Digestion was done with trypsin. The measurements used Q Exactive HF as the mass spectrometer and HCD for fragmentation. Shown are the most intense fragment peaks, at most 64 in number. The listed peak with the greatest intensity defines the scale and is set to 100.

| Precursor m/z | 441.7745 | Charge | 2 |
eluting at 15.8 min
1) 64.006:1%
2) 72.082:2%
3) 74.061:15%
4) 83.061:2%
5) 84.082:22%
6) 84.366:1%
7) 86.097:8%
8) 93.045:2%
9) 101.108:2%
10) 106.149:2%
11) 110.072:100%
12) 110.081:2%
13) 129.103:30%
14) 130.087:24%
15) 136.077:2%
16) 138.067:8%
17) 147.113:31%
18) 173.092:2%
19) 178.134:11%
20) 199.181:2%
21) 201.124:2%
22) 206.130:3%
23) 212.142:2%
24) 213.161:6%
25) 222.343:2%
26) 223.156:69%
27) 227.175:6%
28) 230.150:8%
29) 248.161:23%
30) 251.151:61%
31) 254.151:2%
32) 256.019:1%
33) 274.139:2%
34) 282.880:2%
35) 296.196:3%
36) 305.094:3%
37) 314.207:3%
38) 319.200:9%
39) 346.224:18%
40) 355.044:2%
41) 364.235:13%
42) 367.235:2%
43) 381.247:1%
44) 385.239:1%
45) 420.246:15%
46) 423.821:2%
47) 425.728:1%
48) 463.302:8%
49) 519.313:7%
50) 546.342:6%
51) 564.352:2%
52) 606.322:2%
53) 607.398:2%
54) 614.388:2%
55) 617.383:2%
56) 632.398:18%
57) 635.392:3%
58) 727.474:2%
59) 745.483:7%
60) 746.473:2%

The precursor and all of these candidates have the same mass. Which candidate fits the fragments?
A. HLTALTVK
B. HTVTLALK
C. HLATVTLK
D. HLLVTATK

(D)
Looking at matched b and y ions, we get 4 for A, 2 for B, 4 for C and 12 for D.

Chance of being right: 99%
Peaks accounted for: immonium V at 72.082 | immonium T at 74.061 | immonium K-NH3 at 84.082 | immonium L/I at 86.097 | immonium K at 101.108 | immonium H at 110.072 | y1-H2O at 129.103 | y1-NH3 at 130.087 | y1 at 147.113 | int(TA) at 173.092 | int(LL-CO) at 199.181 | int(VT) at 201.124 | int(LV) at 213.161 | a2 at 223.156 | int(LL) at 227.175 | y2-H2O at 230.150 | y2 at 248.161 | b2 at 251.151 | int(TAT) at 274.139 | int(LVT-H2O) at 296.196 | int(LVT) at 314.207 | y3 at 319.200 | b3-H2O at 346.224 | b3 at 364.235 | y4 at 420.246 | b4 at 463.302 | y5 at 519.313 | b5-H2O at 546.342 | b5 at 564.352 | a6 at 607.398 | y6-H2O at 614.388 | b6-H2O at 617.383 | y6 at 632.398 | b6 at 635.392 | y7-H2O at 727.474 | y7 at 745.483